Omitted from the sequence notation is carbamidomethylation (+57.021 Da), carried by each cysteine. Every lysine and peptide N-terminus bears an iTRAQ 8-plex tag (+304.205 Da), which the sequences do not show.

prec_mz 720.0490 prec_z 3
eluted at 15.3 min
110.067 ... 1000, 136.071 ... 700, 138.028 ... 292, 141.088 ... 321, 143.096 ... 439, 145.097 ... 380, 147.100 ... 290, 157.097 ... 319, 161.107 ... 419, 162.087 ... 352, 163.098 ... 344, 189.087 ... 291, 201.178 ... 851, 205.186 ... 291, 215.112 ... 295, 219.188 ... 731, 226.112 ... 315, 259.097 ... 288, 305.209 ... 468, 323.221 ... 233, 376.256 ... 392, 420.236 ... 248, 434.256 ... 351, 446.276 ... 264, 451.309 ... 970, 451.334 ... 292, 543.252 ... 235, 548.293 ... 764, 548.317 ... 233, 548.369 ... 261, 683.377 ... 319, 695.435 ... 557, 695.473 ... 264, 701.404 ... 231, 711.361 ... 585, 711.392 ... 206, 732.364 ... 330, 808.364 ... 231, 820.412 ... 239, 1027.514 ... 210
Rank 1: AGDYHGVQDTDPFK [highly likely, 90%]
Elemental formula: C82[13C]14H144N24[15N]2O30 | Monoisotopic mass: 2157.0952 Da | Precursor error: +13.9 ppm | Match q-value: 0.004 | Source protein: Alpha/beta hydrolase fold-3 domain-containing protein (Ahy_B05g074119, A0A444YXZ4) | Organism: Arachis hypogaea | Observed mass: 2157.125 Da | Residues the ladder does not order: G2-D3, H5-D11, P12-K14
Fragment matches:
* 695.435 = y3 +PFK
* 376.256 = b1 +A
* 548.293 = b3 +GD
* 711.361 = b4 +Y

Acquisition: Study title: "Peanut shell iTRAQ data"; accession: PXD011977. Biological source: Arachis hypogaea. Sample details: run type: fraction series; material: shell; extract: high-pH reversed-phase peptide fraction; itraq channels: mixed treatment conditions. The digest was prepared with trypsin. Data were collected on TripleTOF 5600.